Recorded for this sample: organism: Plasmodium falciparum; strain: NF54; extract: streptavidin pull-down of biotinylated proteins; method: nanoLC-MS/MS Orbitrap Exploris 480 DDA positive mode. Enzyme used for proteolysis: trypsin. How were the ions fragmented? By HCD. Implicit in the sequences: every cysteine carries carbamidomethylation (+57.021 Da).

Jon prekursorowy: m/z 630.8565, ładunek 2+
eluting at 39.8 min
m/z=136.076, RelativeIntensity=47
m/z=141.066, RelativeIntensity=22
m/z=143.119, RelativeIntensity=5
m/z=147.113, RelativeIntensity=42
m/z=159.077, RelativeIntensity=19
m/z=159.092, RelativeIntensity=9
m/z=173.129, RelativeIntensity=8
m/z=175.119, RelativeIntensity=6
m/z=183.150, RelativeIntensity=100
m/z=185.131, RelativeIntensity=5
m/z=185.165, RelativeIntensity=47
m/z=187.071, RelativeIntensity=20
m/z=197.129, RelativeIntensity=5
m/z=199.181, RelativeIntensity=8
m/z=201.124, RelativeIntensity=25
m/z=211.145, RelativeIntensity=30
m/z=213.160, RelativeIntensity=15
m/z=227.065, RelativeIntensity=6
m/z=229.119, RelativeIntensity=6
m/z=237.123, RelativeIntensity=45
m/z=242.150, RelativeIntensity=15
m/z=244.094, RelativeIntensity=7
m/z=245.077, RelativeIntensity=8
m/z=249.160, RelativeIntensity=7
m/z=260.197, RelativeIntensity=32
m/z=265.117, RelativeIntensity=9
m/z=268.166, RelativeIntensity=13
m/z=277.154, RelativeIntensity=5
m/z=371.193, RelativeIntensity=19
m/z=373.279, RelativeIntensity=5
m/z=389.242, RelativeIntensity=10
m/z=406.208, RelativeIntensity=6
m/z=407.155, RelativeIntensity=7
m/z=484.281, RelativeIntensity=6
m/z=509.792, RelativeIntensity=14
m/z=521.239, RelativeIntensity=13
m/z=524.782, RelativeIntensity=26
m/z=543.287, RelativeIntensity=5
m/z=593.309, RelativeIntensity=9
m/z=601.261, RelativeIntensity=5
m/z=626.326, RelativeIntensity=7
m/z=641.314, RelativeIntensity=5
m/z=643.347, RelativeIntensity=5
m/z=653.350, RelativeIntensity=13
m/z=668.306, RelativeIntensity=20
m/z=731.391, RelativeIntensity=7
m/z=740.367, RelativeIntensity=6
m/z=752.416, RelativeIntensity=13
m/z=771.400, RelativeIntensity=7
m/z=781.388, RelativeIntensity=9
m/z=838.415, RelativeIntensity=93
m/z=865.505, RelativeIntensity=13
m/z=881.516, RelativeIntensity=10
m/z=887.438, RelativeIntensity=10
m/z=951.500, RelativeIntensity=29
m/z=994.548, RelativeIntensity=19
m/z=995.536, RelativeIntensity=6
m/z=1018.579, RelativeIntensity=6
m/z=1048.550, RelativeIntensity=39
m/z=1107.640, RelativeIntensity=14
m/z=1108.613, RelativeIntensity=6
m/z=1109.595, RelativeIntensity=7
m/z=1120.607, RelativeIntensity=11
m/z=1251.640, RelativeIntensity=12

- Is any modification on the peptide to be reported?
  No reportable modification.

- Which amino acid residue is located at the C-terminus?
  Lysine, i.e. K.

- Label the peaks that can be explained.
  147.113 [y1], 406.208 [y3], 521.239 [y4], 668.306 [y5], 781.388 [y6], 838.415 [y7], 951.500 [y8], 1048.550 [y9], 524.782 [y9^2+], 213.160 [b2], 185.165 [a2], 268.166 [internal PIG], 643.347 [internal PIGLFD]

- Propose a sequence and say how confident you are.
  VLPIGLFDQMK, almost certain

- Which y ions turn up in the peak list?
  y1, y3, y4, y5, y6, y7, y8 and y9.